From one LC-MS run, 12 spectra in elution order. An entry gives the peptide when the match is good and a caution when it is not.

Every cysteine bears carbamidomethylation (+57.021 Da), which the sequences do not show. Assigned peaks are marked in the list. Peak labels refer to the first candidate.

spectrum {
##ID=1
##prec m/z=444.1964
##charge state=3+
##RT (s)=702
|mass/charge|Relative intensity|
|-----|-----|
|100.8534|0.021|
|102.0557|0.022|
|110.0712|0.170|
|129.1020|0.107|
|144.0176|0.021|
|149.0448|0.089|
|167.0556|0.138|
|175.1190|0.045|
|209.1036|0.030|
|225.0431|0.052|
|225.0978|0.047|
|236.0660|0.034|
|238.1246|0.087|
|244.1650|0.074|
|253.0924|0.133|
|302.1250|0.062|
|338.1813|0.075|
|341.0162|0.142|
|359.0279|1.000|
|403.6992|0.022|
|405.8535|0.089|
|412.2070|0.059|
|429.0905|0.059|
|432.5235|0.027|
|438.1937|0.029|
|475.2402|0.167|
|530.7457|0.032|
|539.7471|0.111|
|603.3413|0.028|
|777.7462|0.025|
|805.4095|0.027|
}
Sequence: no confident match

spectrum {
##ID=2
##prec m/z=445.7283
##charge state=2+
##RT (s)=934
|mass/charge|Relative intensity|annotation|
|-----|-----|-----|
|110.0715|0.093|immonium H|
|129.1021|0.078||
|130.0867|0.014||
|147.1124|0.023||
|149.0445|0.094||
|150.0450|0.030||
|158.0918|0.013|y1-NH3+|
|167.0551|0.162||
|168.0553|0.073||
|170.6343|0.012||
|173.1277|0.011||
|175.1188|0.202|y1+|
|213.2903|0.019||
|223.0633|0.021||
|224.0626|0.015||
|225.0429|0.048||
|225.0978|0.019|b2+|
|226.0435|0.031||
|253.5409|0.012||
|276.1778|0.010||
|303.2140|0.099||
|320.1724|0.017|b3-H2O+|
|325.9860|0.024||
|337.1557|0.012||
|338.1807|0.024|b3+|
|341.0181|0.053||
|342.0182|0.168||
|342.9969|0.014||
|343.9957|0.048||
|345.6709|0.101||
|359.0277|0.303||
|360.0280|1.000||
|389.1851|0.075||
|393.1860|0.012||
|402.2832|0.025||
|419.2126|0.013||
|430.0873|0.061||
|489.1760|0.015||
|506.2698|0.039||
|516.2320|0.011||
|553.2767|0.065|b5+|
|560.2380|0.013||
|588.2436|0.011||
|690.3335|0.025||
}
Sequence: HSITNYR
Reliability: 60%
Next best: something unlisted (prob. 40%)

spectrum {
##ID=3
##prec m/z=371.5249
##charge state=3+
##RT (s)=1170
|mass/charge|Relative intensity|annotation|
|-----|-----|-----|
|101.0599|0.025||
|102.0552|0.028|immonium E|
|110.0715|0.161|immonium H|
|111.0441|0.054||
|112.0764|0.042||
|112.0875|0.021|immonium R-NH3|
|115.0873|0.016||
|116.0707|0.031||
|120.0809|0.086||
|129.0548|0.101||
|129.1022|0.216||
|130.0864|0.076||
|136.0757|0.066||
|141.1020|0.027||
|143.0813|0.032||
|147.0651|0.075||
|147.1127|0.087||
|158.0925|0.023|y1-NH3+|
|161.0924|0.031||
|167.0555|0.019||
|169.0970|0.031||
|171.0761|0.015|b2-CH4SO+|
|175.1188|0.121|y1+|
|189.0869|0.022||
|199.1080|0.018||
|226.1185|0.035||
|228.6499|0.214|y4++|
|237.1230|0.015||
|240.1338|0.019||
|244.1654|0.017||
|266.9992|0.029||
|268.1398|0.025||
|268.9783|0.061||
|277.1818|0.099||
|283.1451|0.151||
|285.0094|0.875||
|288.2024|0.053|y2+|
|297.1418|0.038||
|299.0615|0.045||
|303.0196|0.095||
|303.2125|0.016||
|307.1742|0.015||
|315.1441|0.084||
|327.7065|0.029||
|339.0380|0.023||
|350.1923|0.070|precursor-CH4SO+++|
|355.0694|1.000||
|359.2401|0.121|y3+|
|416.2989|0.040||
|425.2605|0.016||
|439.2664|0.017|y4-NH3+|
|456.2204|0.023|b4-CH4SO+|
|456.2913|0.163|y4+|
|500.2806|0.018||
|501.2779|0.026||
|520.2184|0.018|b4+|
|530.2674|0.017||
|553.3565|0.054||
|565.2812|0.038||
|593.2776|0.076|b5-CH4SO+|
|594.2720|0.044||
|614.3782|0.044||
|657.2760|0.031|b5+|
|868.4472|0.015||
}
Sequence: SM[Oxidation]REHPALR
Reliability: 75%
Next best: something unlisted (prob. 25%)

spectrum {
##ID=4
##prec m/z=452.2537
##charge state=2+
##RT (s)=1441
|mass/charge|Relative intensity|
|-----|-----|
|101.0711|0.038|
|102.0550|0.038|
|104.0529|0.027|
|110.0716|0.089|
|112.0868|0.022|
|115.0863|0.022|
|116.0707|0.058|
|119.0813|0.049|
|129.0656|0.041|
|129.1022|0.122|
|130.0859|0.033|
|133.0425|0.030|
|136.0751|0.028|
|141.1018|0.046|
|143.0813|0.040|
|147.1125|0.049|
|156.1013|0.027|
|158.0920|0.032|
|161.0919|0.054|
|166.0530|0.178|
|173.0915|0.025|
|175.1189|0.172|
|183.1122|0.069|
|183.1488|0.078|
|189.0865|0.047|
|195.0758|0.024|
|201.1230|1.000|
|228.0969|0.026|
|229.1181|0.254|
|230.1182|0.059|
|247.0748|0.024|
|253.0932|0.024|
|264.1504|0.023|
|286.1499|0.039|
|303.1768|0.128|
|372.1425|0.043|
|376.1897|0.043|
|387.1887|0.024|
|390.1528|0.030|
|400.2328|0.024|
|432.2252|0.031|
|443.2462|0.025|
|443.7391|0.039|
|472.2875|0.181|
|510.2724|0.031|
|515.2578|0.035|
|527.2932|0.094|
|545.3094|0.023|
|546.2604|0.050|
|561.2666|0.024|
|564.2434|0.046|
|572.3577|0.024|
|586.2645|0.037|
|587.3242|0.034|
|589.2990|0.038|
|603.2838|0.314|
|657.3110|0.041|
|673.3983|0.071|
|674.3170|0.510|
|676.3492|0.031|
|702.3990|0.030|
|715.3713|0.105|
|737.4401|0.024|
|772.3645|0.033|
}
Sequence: unknown

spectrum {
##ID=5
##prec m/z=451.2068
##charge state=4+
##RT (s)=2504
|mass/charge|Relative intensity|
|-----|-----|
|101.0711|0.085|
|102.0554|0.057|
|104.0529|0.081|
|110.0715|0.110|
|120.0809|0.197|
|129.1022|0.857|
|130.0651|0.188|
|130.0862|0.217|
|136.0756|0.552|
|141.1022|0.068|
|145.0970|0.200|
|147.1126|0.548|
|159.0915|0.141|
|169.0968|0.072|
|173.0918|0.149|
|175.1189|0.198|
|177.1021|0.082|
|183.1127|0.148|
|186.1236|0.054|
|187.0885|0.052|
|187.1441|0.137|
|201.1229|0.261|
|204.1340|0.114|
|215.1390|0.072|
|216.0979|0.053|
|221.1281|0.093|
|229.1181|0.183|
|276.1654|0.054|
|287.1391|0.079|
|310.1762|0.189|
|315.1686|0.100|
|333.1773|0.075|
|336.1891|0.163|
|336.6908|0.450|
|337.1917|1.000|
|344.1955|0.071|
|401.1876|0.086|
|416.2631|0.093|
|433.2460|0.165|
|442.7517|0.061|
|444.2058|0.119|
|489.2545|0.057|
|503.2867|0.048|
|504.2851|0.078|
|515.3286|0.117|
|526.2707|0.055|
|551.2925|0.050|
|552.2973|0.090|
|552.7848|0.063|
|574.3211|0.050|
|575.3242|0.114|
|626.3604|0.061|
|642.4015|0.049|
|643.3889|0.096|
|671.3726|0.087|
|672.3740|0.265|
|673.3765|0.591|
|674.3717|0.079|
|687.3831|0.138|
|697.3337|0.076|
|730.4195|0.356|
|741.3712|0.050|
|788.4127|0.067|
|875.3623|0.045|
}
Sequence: unassigned

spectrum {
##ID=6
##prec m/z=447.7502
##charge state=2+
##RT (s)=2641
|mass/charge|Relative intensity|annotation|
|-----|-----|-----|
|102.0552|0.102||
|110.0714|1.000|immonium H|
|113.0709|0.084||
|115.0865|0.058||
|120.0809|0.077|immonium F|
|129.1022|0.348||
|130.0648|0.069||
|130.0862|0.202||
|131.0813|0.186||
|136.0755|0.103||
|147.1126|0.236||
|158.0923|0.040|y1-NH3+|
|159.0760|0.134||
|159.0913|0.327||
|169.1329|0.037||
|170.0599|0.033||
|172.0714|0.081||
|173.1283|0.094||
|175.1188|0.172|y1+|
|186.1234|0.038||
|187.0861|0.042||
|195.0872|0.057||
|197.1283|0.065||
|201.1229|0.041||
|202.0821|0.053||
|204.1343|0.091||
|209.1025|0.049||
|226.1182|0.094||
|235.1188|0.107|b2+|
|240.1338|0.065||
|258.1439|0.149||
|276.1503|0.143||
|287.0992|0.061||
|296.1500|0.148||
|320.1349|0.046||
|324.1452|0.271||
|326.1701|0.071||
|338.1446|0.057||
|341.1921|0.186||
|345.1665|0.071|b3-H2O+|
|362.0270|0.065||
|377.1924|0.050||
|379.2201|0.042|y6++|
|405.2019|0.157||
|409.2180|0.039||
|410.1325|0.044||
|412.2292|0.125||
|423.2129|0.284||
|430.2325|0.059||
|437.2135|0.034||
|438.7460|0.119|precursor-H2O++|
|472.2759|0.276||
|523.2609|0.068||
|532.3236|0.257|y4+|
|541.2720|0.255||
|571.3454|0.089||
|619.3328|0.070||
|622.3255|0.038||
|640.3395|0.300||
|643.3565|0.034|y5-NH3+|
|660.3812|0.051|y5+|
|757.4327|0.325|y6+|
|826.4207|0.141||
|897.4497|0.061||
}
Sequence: HPQPFLR
Reliability: 75%
Next best: something unlisted (prob. 25%)
Apparently also in the isolation window: ASNGDAWVEAHGK, 3+, precursor 447.88. Ions: 147.11: y1+, 159.08: b2+, 204.13: y2+, 341.19: y3+, 412.23: y4+, 541.27: y5+, 640.34: y6+, 826.42: y7+

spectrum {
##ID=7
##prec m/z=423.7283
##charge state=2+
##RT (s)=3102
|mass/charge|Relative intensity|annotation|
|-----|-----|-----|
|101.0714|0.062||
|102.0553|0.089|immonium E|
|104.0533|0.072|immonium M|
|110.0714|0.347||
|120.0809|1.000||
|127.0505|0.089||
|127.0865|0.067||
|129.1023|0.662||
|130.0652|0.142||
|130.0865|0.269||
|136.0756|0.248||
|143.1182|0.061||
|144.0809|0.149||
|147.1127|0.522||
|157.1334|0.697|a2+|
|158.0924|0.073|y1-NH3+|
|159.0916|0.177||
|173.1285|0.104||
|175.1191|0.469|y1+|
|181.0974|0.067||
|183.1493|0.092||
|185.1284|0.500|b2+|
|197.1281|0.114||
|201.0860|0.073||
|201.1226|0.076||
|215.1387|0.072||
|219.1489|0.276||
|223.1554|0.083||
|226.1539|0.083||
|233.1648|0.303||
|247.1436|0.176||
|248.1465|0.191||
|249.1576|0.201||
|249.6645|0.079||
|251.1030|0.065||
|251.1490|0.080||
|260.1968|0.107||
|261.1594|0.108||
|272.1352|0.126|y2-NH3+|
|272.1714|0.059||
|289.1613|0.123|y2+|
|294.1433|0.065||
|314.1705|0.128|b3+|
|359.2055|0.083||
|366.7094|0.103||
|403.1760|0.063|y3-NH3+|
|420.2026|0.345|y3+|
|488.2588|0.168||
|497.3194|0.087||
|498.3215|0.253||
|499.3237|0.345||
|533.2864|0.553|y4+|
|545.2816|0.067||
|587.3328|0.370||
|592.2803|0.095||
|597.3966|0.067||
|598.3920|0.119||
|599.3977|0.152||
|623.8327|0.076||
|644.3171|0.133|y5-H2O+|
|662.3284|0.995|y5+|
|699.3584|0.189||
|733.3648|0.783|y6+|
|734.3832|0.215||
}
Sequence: LAEIMNR
Reliability: 95%

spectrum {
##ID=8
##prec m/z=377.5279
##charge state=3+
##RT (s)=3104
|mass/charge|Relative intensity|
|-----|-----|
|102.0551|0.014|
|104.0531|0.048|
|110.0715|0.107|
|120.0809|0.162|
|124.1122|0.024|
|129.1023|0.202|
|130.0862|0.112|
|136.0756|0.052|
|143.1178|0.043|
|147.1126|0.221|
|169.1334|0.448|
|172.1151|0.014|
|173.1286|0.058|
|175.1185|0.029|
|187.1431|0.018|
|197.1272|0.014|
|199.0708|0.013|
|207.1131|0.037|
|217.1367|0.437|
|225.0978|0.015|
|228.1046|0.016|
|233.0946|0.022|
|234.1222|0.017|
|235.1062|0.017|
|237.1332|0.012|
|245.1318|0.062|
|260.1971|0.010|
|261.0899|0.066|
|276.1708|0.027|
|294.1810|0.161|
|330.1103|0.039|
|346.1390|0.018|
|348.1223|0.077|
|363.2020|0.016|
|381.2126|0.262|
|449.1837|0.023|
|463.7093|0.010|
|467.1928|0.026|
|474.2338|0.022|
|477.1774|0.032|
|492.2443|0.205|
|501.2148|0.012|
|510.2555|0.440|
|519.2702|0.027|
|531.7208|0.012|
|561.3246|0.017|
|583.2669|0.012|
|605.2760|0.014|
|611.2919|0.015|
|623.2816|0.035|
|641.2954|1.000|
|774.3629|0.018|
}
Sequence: no reliable match

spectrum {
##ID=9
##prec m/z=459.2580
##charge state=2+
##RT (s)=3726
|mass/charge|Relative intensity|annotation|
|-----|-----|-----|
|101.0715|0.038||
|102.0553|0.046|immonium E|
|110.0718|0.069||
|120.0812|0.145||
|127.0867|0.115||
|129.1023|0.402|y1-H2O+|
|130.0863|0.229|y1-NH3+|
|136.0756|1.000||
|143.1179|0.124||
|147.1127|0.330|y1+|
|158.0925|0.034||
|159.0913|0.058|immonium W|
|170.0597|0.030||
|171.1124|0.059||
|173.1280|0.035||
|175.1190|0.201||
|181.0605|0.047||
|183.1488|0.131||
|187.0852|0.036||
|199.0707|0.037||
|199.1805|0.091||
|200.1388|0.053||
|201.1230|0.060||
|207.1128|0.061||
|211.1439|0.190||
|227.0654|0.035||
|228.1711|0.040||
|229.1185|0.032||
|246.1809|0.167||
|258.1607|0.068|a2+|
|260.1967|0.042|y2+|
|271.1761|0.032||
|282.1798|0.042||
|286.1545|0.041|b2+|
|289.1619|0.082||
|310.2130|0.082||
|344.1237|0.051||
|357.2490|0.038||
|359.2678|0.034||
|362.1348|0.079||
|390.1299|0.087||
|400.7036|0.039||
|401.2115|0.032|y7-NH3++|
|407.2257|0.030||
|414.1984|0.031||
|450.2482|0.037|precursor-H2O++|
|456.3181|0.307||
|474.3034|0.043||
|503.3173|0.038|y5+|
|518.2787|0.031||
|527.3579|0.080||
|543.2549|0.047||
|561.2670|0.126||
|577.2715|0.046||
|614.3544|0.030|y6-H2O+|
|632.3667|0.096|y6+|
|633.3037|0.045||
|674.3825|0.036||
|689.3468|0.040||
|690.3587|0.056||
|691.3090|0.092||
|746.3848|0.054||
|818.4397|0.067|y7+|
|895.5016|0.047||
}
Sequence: VWEAATIK
Reliability: 80%
Next best: something unlisted (prob. 20%)

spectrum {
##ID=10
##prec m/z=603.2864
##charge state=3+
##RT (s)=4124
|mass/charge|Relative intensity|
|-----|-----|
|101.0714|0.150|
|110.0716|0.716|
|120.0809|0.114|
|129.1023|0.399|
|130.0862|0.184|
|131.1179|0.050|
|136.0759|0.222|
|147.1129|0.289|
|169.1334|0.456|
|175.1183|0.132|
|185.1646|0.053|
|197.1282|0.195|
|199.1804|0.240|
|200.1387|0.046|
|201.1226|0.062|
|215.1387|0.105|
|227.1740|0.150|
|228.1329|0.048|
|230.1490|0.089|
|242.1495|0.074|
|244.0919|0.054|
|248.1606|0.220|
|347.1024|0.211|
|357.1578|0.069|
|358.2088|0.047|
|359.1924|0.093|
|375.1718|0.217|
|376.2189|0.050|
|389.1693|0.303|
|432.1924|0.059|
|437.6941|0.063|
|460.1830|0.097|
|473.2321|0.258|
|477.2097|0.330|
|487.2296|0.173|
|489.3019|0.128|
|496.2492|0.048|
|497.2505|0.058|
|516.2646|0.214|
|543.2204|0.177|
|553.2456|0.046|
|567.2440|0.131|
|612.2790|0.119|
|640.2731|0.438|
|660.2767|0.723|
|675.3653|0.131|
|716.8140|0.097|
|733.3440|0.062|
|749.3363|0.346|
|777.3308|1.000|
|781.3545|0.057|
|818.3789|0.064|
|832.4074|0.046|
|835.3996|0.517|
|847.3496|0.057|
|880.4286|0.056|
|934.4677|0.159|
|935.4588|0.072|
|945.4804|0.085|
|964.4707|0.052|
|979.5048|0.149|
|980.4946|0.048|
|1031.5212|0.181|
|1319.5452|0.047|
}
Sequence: unidentified

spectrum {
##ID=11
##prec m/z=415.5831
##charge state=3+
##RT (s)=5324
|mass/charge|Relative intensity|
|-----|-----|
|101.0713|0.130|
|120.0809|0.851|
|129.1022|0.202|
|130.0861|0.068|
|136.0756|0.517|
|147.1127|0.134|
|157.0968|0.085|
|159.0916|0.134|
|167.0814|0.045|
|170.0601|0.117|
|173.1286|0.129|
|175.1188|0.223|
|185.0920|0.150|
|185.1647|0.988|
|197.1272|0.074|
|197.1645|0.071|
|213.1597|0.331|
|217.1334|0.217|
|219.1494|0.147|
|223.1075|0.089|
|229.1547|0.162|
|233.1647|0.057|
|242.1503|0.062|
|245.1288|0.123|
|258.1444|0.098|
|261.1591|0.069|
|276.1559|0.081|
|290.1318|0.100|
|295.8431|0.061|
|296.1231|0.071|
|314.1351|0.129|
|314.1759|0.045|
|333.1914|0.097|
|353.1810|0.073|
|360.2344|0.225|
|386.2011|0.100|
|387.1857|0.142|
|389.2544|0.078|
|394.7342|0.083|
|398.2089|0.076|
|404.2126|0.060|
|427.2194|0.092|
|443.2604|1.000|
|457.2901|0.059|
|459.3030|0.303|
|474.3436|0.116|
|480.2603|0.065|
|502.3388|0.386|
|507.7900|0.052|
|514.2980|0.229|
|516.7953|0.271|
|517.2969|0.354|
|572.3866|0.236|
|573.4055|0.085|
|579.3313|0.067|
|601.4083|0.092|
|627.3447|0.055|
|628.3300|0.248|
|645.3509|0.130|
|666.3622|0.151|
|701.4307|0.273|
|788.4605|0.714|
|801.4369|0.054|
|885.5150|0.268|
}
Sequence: no peptide assigned
A peptide near this m/z would explain some peaks: KLFLVQLQEK, 3+, precursor 415.92. Ions: 147.11: y1+, 276.16: y2+, 389.25: b3+, 404.21: y3+, 502.34: b4+, 517.30: y4+, 601.41: b5+

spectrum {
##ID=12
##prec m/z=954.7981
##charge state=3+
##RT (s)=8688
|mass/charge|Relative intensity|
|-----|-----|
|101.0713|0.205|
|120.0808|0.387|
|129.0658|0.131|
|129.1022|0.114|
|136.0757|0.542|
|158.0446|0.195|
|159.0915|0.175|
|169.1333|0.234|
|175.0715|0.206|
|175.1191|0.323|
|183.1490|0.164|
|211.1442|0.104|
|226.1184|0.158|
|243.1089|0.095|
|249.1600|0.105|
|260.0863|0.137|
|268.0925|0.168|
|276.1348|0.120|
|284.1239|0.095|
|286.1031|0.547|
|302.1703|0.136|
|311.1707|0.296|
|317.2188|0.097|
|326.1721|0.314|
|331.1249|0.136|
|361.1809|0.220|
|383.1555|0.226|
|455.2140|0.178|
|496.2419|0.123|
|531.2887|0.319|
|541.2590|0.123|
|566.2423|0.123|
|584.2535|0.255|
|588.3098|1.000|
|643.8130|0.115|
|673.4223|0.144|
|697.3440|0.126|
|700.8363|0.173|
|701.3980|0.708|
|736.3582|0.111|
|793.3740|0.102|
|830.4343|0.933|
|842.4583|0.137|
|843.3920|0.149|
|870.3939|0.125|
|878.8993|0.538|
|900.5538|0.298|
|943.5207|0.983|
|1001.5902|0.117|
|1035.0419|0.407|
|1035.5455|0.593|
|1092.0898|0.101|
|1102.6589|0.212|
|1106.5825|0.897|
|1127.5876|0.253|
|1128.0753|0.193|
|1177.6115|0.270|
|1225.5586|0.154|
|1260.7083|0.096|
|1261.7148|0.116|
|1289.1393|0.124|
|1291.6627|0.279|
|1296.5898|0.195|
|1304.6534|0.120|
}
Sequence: no reliable match
A peptide near this m/z would explain some peaks: SGDAPITVQQLGTAYVSATTGAVATALGLK, 3+, precursor 954.51. Ions: 260.09: b3+, 317.22: y3+, 331.12: b4+, 541.26: b6+, 673.42: y7+, 900.55: y10+, 1260.71: y14+

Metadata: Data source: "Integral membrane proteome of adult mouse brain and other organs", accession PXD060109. The sample was prepared from Mus musculus. Experimental condition: genotype: wild type; material: spleen; extract: integral membrane fraction (carbonate-extracted); time: adult. Digestion: trypsin.